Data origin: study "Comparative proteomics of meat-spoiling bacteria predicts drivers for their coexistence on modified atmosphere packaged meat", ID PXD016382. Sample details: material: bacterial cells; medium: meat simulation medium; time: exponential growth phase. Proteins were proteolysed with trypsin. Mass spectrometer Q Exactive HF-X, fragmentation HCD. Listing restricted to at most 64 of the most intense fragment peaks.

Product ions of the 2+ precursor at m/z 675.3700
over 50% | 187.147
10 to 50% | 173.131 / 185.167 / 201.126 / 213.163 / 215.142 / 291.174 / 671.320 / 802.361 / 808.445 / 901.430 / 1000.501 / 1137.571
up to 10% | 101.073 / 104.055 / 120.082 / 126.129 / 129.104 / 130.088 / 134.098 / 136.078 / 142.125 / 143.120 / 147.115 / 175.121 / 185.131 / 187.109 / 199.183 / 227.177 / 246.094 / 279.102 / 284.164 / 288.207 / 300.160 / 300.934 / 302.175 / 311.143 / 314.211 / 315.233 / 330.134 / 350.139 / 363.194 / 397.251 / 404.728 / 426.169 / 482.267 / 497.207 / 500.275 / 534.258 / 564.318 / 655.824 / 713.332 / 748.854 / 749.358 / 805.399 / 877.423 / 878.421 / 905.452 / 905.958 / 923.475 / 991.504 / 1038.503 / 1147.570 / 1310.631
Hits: {"LVVDDPFFEIR": "99%"}
PTMs: none | Chemical formula: C64H96N14O18 | Cleavages seen: 7 of 10 | Source protein: AAA family ATPase (RAK27_15585, A0AAW9JU43) | Location: 572-582 | Protein's organism: Carnobacterium maltaromaticum | Measured neutral mass: 1348.725 Da | Order not shown by the fragments: L1-V2, P6-F7, F8-E9
Marked peaks:
- F immonium, 120.08
- y1, 175.12
- a2, 185.17
- b2, 213.16
- y2, 288.21
- internal VDD, 330.13
- y6++, 404.73
- y4, 564.32
- y6, 808.45
- y7, 923.48
- y8, 1038.50
- y9, 1137.57
Likely interfering peptide: TISILADYFVVMHGNSEK/3 at m/z 675.35, with y1 147.12, b2 215.14, b3 302.18, y3 363.19, y5 534.26, y6 671.32, y7 802.36, y8 901.43, y9 1000.50, y10 1147.57, y11 1310.63